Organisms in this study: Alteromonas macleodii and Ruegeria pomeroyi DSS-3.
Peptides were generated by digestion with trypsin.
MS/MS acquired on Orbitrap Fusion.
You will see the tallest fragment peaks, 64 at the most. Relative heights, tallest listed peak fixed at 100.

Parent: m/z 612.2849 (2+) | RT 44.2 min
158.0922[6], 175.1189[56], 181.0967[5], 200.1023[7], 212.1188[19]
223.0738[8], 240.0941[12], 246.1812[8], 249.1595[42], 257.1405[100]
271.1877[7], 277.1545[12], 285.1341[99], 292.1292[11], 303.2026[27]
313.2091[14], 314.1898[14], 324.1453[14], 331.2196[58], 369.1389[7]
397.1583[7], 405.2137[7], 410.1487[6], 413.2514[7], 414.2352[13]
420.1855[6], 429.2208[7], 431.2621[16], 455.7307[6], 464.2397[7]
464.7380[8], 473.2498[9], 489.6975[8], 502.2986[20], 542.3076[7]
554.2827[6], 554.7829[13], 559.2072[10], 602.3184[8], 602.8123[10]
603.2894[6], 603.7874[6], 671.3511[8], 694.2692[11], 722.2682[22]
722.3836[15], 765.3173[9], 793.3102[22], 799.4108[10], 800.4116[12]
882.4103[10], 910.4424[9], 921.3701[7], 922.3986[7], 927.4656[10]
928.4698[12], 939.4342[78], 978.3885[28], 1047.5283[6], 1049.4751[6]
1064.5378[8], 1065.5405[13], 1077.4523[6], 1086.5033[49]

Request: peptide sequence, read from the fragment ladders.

The neutral mass calculated from the precursor m/z 612.2849 and charge 2+ is 1222.555 Da.

We read the y series from the C-terminus, starting from water plus a proton (19.018):
y2 246.1812: +227.1634 = possibly K + V (order not shown)
y3 303.2026: +57.0214 = G
y4 431.2621: +128.0595 = Q
y5 502.2986: +71.0365 = A
y7 722.3836: +220.0850 = possibly G + Y (order not shown)
y8 882.4103: +160.0267 = C(+57.02)
y9 939.4342: +57.0239 = G
y10 1086.5033: +147.0691 = F
Last y ion to whole peptide (MH+): 137.06 = H

b series, read from the N-terminus, starting from a proton (1.007):
b2 285.1341: +284.1268 = possibly F + H (order not shown)
b? 559.2072: +274.0731 = possibly C(+57.02) + N (order not shown)
b? 722.2682: +163.0610 = Y
b? 793.3102: +71.0420 = A
b? 921.3701: +128.0599 = Q
b? 978.3885: +57.0184 = G
b? 1077.4523: +99.0638 = V
Spacing between the final b ion and MH+ minus water: 128.10 = K

Across the two ladders, b 559.2072 to the complement of y 722.3836: 57.02 = G

The peptide matched here is HFGC[Carbamidomethyl]GYAQGVK; its mass is calculated as 1222.555 Da.

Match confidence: very strong, 99%
Peak annotations:
AQ internal 200.1023
y2 246.1812
a2 257.1405
b2 285.1341
GYA internal 292.1292
y3 303.2026
b3-H2O 324.1453
b7²⁺ 397.1583
y4-H2O 413.2514
y4-NH3 414.2352
GYAQ internal 420.1855
y4 431.2621
b9²⁺ 489.6975
y5 502.2986
b5 559.2072
b6 722.2682
y7 722.3836
a7 765.3173
b7 793.3102
y8 882.4103
b8 921.3701
y9 939.4342
b9 978.3885
b10 1077.4523
y10 1086.5033